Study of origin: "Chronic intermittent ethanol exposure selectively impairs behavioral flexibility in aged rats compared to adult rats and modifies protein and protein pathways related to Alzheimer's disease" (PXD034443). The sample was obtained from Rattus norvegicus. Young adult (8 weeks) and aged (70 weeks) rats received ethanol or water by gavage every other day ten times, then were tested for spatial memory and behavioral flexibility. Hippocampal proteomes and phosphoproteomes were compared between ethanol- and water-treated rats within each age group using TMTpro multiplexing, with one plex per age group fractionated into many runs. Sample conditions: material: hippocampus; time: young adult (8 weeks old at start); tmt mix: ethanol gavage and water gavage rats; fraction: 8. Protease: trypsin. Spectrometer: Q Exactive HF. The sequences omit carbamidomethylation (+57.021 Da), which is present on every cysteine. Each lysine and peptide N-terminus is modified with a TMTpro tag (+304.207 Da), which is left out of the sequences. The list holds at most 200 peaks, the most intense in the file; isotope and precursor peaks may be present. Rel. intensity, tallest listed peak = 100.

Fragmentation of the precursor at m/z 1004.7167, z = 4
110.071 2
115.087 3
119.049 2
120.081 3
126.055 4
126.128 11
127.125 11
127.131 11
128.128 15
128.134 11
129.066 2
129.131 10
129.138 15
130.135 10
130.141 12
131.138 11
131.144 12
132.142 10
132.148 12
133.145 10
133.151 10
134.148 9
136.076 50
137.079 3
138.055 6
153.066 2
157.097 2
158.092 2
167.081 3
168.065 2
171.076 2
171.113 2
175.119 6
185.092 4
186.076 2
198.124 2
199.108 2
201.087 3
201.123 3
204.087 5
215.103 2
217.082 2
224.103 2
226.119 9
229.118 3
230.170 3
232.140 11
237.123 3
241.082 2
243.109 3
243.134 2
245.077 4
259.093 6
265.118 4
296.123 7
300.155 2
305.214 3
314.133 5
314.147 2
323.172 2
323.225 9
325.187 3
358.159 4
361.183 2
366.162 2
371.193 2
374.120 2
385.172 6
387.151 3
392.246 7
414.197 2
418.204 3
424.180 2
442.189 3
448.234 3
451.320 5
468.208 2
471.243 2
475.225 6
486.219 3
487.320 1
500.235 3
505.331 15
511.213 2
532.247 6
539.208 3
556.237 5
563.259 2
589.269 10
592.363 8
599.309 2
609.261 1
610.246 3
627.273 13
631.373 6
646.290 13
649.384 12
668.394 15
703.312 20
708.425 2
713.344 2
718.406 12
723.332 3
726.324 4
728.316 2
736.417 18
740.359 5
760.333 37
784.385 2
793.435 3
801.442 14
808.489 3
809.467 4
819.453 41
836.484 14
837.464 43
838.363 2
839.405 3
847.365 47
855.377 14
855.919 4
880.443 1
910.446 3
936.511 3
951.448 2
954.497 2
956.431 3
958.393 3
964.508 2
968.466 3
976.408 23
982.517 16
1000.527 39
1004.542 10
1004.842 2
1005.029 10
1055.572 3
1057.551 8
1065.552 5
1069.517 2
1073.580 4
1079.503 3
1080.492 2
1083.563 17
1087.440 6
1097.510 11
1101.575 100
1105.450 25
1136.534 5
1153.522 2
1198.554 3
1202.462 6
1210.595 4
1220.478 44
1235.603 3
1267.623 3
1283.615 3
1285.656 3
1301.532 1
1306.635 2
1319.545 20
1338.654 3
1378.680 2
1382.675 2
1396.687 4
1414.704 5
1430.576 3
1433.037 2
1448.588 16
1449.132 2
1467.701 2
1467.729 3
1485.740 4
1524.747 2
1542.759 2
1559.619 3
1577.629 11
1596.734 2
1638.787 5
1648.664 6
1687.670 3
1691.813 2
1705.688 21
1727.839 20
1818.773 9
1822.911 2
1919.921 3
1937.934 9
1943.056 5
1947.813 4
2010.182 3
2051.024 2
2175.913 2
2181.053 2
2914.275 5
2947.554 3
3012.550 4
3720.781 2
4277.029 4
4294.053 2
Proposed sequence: SISGSTYTPSEAGNALDLELGAEEVDEESGGGGGGGEGR - high
Molecular formula: C158[13C]7H260N44[15N]2O70 | Calculated monoisotopic mass: 4014.8375 Da | Precursor mass error: +0.1 ppm | Cleavages seen: 35 of 38 | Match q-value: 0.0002 | Source protein: Repressor of RNA polymerase III transcription MAF1 homolog (Maf1, Q5XIH0) | Residues: 205-243 | Residues the ladder does not order: P9-S10, N14-A15, D17-L18
Annotation:
175.119 → y1 +R
232.140 → y2 +G
361.183 → y3 +E
418.204 → y4 +G
475.225 → y5 +G
532.247 → y6 +G
589.269 → y7 +G
646.290 → y8 +G
703.312 → y9 +G
760.333 → y10 +G
847.365 → y11 +S
976.408 → y12 +E
1105.450 → y13 +E
1220.478 → y14 +D
1319.545 → y15 +V
1448.588 → y16 +E
1577.629 → y17 +E
1648.664 → y18 +A
1705.688 → y19 +G
1818.773 → y20 +L
1947.813 → y21 +E
2175.913 → y23 +DL
392.246 → b1 +S
505.331 → b2 +I
592.363 → b3 +S
649.384 → b4 +G
736.417 → b5 +S
837.464 → b6 +T
1000.527 → b7 +Y
1101.575 → b8 +T
1285.656 → b10 +PS
1414.704 → b11 +E
1485.740 → b12 +A
1542.759 → b13 +G
1727.839 → b15 +NA
158.092 → y1-17
958.393 → y12-18
1087.440 → y13-18
1202.462 → y14-18
1301.532 → y15-18
1430.576 → y16-18
1559.619 → y17-18
1687.670 → y19-18
1449.132 → y31-18(2+)
487.320 → b2-18
631.373 → b4-18
718.406 → b5-18
819.453 → b6-18
982.517 → b7-18
1083.563 → b8-18
1396.687 → b11-18
1467.729 → b12-18
1524.747 → b13-18
1638.787 → b14-18
1822.911 → b16-18
1937.934 → b17-18
2051.024 → b18-18
2181.053 → b19-17
708.425 → a5
809.467 → a6
1073.580 → a8
129.066 → int(AG)
157.097 → int(PS-28)
167.081 → int(PS-18)
171.113 → int(LG)
185.092 → int(PS)
199.108 → int(TP)
201.087 → int(EA)
201.123 → int(IS)
215.103 → int(VD)
217.082 → int(SE)
229.118 → int(LD)
237.123 → int(TY-28)
241.082 → int(EE-18)
243.109 → int(AGN)
243.134 → int(LE)
245.077 → int(DE)
259.093 → int(EE)
265.118 → int(TY)
296.123 → int(PSE-18)
300.155 → int(ALD)
314.133 → int(PSE)
314.147 → int(AGNA)
358.159 → int(DLE)
371.193 → int(ELGA)
374.120 → int(DEE)
385.172 → int(PSEA)
387.151 → int(GAEE)
414.197 → int(NALD)
471.243 → int(LDLE)
556.237 → int(PSEAGN)
136.076 → imm(Y)
305.214 → whole tag
126.128 → tag reporter
127.125 → tag reporter
127.131 → tag reporter
128.128 → tag reporter
128.134 → tag reporter
129.131 → tag reporter
129.138 → tag reporter
130.135 → tag reporter
130.141 → tag reporter
131.138 → tag reporter
131.144 → tag reporter
132.142 → tag reporter
132.148 → tag reporter
133.145 → tag reporter
133.151 → tag reporter
134.148 → tag reporter
137.079 → imm(Y) iso1